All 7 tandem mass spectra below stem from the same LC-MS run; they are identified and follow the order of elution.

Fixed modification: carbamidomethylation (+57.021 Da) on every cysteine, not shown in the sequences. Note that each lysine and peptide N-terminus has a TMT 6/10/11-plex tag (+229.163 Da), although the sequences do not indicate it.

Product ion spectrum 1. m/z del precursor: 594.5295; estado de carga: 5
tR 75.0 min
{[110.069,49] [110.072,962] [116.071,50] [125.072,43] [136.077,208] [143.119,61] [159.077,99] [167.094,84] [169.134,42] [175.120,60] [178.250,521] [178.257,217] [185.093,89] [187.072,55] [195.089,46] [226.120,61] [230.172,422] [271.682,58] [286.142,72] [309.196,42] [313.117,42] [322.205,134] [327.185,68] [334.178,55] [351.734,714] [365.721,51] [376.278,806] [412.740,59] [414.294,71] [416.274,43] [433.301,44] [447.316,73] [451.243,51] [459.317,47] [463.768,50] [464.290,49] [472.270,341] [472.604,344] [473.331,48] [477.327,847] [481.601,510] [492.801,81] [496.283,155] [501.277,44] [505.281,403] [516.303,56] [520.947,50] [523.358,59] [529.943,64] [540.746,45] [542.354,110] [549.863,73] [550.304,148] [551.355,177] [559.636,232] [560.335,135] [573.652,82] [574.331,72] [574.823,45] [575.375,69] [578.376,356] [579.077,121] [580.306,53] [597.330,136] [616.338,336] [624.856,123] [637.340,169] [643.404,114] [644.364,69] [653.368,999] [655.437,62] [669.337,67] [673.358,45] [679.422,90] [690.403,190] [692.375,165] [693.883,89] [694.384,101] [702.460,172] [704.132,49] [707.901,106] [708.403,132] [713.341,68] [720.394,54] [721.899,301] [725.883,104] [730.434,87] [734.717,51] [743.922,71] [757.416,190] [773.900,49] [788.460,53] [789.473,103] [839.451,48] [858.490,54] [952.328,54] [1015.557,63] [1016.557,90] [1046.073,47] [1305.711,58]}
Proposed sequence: KDPQGYTGHAYLGIDAGSTTTK (99%)
Peak identities: 110.072 is imm. H | 136.077 is imm. Y | 159.077 is internal TG | 167.094 is internal GH-CO | 187.072 is internal DA | 195.089 is internal GH | 226.120 is internal PQ | 230.172 is intact tag | 286.142 is internal GID | 334.178 is internal YLG | 351.734 is b2(2+) | 376.278 is y1 | 459.317 is y2-H2O | 464.290 is b4(2+) | 477.327 is y2 | 481.601 is b9(3+) | 492.801 is b5(2+) | 505.281 is y8(2+) | 559.636 is b11(3+) | 574.331 is b6(2+) | 578.376 is y3 | 597.330 is b12(3+) | 616.338 is b13(3+) | 624.856 is b7(2+) | 644.364 is b8-H2O(2+) | 653.368 is b8(2+) | 679.422 is y4 | 692.375 is b15(3+) | 702.460 is b2 | 721.899 is b9(2+) | 757.416 is b10(2+)

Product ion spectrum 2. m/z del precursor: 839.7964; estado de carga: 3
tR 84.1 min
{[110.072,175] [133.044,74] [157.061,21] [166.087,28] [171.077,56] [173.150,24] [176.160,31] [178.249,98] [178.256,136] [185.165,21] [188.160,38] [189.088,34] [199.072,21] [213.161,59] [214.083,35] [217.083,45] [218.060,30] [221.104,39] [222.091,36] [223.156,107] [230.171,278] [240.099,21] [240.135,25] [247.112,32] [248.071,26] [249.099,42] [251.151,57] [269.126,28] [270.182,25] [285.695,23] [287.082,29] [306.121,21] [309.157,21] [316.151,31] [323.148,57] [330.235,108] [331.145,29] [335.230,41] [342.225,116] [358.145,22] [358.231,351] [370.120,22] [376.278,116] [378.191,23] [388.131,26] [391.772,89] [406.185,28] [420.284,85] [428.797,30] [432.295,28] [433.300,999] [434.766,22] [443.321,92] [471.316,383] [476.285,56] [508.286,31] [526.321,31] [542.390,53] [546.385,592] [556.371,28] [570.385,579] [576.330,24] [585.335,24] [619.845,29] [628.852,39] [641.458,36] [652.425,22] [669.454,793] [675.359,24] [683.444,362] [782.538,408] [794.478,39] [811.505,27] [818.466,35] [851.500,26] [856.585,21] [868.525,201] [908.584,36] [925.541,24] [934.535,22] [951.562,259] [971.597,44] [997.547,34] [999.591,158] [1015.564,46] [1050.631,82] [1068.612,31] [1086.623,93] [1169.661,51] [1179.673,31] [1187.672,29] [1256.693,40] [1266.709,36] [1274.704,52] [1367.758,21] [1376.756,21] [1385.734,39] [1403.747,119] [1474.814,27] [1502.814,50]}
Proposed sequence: QIVVLGCSTSEVM(+15.99)GQHIGK (99%)
Peak identities: 110.072 is imm. H | 133.044 is imm. C(cam) | 171.077 is internal ST-H2O | 185.165 is internal IV-CO | 189.088 is internal ST | 199.072 is internal SE-H2O | 213.161 is internal IV | 217.083 is internal SE | 218.060 is internal GC | 223.156 is internal HI-CO | 230.171 is intact tag | 247.112 is internal VM(+15.99) | 248.071 is internal CS | 251.151 is internal HI | 270.182 is internal VLG | 316.151 is internal SEV | 323.148 is internal GQH | 330.235 is a1 | 331.145 is internal LGC | 342.225 is y4(2+) | 358.231 is b1 | 376.278 is y1 | 433.300 is y2 | 434.766 is y6(2+) | 443.321 is a2 | 471.316 is b2 | 476.285 is y7-CH4SO(2+) | 508.286 is y7(2+) | 542.390 is a3 | 546.385 is y3 | 570.385 is b3 | 641.458 is a4 | 652.425 is b4-NH3 | 669.454 is b4 | 683.444 is y4 | 782.538 is b5 | 794.478 is y5-NH3 | 811.505 is y5 | 818.466 is parent-CH4SO(3+) | 851.500 is y6-NH3 | 868.525 is y6 | 951.562 is y7-CH4SO | 971.597 is a7 | 999.591 is b7 | 1015.564 is y7 | 1050.631 is y8-CH4SO | 1068.612 is b8-H2O | 1086.623 is b8 | 1169.661 is b9-H2O | 1179.673 is y9-CH4SO | 1187.672 is b9 | 1256.693 is b10-H2O | 1266.709 is y10-CH4SO | 1274.704 is b10 | 1367.758 is y11-CH4SO | 1385.734 is b11-H2O | 1403.747 is b11 | 1474.814 is a12 | 1502.814 is b12

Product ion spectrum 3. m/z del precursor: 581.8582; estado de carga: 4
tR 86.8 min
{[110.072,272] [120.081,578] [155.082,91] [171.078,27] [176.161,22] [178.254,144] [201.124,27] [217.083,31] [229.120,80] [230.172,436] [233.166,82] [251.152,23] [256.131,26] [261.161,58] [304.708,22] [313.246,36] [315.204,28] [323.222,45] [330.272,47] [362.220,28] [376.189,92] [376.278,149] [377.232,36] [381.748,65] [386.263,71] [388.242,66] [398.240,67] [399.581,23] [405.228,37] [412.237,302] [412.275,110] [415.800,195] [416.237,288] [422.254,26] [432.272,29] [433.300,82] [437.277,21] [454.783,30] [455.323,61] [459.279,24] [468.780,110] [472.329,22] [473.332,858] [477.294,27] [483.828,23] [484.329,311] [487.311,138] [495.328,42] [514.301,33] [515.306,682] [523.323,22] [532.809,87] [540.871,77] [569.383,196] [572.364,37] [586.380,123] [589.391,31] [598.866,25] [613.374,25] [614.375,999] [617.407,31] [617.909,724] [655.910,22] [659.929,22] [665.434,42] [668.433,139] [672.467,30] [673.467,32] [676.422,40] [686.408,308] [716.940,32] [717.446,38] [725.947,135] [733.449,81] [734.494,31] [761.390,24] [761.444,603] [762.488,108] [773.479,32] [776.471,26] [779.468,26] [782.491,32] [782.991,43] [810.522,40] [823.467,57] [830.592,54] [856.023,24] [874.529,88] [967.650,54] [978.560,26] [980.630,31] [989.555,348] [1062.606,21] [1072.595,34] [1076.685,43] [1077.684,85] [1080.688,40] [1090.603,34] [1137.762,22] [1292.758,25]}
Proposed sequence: FHPDKIIIEPSGVGK (90%); else GQVVFLDTPGIHKPK selected as M+1 (5%)
Peak identities (best match): 110.072 is imm. H | 120.081 is imm. F | 230.172 is intact tag | 376.278 is y1 | 399.581 is b6(3+) | 433.300 is y2 | 437.277 is b7(3+) | 514.301 is b2 | 572.364 is y4-NH3 | 589.391 is y4 | 598.866 is b6(2+) | 676.422 is y5 | 773.479 is y6 | 776.471 is b9(2+)

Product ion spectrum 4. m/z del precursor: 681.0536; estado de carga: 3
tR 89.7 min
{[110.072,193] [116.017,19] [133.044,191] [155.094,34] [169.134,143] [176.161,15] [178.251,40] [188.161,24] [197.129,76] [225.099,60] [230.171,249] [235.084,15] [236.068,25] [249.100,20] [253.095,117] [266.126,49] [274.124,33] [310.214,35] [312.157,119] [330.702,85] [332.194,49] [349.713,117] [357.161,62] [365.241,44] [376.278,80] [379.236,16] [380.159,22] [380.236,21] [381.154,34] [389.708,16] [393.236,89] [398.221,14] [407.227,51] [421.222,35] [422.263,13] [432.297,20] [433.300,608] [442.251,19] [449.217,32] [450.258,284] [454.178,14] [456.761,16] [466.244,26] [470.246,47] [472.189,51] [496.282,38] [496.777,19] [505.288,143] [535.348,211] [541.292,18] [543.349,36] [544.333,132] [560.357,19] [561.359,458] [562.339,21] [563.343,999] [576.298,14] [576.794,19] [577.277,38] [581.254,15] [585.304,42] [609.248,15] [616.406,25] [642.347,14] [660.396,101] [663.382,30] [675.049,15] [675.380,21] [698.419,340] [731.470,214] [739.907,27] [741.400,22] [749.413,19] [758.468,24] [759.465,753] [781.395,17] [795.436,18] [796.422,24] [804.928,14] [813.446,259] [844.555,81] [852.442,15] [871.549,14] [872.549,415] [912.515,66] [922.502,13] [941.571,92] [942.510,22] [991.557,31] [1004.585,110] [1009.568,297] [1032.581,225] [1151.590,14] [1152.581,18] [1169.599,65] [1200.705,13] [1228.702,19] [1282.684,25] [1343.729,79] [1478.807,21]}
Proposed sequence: YGLPVLCPVDHQGK (99%)
Peak identities: 110.072 is imm. H | 133.044 is imm. C(cam) | 169.134 is internal PV-CO | 197.129 is internal PV | 225.099 is internal DH-CO | 230.171 is intact tag | 253.095 is internal DH | 266.126 is internal HQ | 274.124 is internal LC | 310.214 is internal LPV | 312.157 is internal PVD | 349.713 is y4(2+) | 357.161 is internal CPV | 365.241 is a1 | 376.278 is y1 | 381.154 is internal DHQ | 393.236 is b1 | 398.221 is y5-H2O(2+) | 407.227 is y5(2+) | 422.263 is a2 | 433.300 is y2 | 449.217 is internal PVDH | 450.258 is b2 | 456.761 is y6(2+) | 470.246 is internal PVLC | 472.189 is internal CPVD | 496.282 is y7-H2O(2+) | 496.777 is y7-NH3(2+) | 505.288 is y7(2+) | 535.348 is a3 | 543.349 is y3-H2O | 544.333 is y3-NH3 | 561.359 is y3 | 563.343 is b3 | 576.298 is y8-H2O(2+) | 576.794 is y8-NH3(2+) | 577.277 is internal PVDHQ | 585.304 is y8(2+) | 660.396 is b4 | 675.049 is parent-H2O(3+) | 675.380 is parent-NH3(3+) | 698.419 is y4 | 731.470 is a5 | 739.907 is y11(2+) | 759.465 is b5 | 795.436 is y5-H2O | 796.422 is y5-NH3 | 804.928 is b12(2+) | 813.446 is y5 | 844.555 is a6 | 872.549 is b6 | 912.515 is y6 | 991.557 is y7-H2O | 1004.585 is a7 | 1009.568 is y7 | 1032.581 is b7 | 1151.590 is y8-H2O | 1152.581 is y8-NH3 | 1169.599 is y8 | 1200.705 is a9 | 1228.702 is b9 | 1282.684 is y9 | 1343.729 is b10 | 1478.807 is y11

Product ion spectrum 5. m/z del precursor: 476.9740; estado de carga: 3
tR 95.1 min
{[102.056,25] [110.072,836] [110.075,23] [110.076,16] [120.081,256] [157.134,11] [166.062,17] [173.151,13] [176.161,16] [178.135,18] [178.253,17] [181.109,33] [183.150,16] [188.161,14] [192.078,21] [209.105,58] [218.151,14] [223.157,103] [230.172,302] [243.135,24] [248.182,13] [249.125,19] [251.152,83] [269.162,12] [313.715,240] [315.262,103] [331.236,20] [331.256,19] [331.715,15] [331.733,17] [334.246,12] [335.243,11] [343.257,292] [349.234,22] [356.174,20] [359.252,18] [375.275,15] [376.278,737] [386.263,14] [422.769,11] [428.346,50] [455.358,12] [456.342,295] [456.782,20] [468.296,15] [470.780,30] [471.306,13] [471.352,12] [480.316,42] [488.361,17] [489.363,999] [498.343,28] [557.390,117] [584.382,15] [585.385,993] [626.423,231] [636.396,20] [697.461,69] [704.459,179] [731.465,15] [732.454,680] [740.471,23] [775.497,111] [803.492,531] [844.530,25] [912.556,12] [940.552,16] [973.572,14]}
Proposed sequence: LIEFAHLK (99%)
Peak identities: 102.056 is imm. E | 110.072 is imm. H | 120.081 is imm. F | 181.109 is internal AH-CO | 209.105 is internal AH | 223.157 is internal HL-CO | 230.172 is intact tag | 243.135 is internal IE | 251.152 is internal HL | 313.715 is y3(2+) | 315.262 is a1 | 343.257 is b1 | 349.234 is y4(2+) | 356.174 is internal FAH | 359.252 is y1-NH3 | 376.278 is y1 | 422.769 is y5(2+) | 428.346 is a2 | 456.342 is b2 | 470.780 is b6(2+) | 471.352 is y2-H2O | 489.363 is y2 | 557.390 is a3 | 585.385 is b3 | 626.423 is y3 | 697.461 is y4 | 704.459 is a4 | 732.454 is b4 | 775.497 is a5 | 803.492 is b5 | 844.530 is y5 | 912.556 is a6 | 940.552 is b6 | 973.572 is y6

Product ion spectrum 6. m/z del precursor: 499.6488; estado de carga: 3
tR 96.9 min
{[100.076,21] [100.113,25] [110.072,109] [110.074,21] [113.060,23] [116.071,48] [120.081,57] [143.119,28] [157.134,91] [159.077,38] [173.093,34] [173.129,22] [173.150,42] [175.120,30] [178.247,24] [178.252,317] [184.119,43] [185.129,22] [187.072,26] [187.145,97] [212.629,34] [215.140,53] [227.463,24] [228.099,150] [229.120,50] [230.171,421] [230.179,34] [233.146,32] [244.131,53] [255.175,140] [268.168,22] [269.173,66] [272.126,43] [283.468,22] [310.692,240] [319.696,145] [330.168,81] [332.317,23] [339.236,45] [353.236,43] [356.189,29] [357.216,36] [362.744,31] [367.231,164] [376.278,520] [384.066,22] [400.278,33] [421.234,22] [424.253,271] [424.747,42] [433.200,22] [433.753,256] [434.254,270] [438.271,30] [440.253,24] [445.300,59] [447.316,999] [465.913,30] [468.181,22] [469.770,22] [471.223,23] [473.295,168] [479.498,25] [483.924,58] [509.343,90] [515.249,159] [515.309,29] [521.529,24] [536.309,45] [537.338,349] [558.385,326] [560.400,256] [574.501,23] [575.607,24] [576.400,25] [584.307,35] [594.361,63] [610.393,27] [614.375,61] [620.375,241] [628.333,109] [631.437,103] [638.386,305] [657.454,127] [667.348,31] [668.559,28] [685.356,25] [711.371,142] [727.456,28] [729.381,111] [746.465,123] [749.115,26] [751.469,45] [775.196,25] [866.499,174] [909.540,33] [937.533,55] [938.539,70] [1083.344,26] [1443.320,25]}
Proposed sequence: HGLTIDALAK (99%)
Peak identities: 110.072 is imm. H | 157.134 is internal AL-CO | 159.077 is internal DA-CO | 184.119 is b1(2+) | 185.129 is internal AL | 187.072 is internal DA | 187.145 is internal LT-CO | 212.629 is b2(2+) | 215.140 is internal LT | 229.120 is internal ID | 230.171 is intact tag | 269.173 is b3(2+) | 310.692 is b4-H2O(2+) | 319.696 is b4(2+) | 330.168 is internal TID | 339.236 is a1 | 367.231 is b1 | 376.278 is y1 | 424.253 is b2 | 424.747 is b6-H2O(2+) | 433.753 is b6(2+) | 434.254 is b6(2+) 13C | 447.316 is y2 | 509.343 is a3 | 537.338 is b3 | 560.400 is y3 | 610.393 is a4 | 620.375 is b4-H2O | 631.437 is y4 | 638.386 is b4 | 746.465 is y5 | 751.469 is b5 | 866.499 is b6 | 909.540 is a7 | 937.533 is b7

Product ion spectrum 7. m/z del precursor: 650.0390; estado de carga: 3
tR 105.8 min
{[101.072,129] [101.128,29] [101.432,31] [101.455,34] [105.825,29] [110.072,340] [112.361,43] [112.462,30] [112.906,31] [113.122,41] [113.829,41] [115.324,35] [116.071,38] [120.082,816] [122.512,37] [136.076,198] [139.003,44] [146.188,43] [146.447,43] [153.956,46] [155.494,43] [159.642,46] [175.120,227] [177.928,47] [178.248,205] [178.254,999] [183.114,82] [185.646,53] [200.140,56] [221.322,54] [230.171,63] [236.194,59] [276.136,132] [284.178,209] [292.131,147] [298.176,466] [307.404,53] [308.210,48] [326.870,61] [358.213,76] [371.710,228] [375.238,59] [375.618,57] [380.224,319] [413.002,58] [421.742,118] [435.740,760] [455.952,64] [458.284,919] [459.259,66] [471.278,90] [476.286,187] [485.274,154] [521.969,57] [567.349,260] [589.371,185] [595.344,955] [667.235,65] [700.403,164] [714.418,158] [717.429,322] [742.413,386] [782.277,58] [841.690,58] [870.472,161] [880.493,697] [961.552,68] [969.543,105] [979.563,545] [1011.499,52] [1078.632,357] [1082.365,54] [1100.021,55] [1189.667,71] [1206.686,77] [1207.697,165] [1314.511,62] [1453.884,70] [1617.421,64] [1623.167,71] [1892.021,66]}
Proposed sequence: LDHFQVVYQLTSLR (99%)
Peak identities: 101.072 is imm. Q | 110.072 is imm. H | 120.082 is imm. F | 136.076 is imm. Y | 175.120 is y1 | 230.171 is intact tag | 276.136 is internal FQ | 292.131 is internal YQ | 298.176 is b3(2+) | 358.213 is y3-NH3 | 371.710 is b4(2+) | 375.238 is y3 | 435.740 is b5(2+) | 458.284 is b2 | 459.259 is y4-NH3 | 476.286 is y4 | 485.274 is b6(2+) | 567.349 is a3 | 589.371 is y5 | 595.344 is b3 | 700.403 is y6-NH3 | 714.418 is a4 | 717.429 is y6 | 742.413 is b4 | 870.472 is b5 | 880.493 is y7 | 961.552 is y8-H2O | 969.543 is b6 | 979.563 is y8 | 1078.632 is y9 | 1189.667 is y10-NH3 | 1206.686 is y10

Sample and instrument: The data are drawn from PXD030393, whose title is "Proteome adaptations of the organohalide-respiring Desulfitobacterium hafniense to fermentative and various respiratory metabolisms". The sample was obtained from Desulfitobacterium hafniense DCB-2. Protease used: trypsin. Measured on Orbitrap Fusion Lumos (HCD).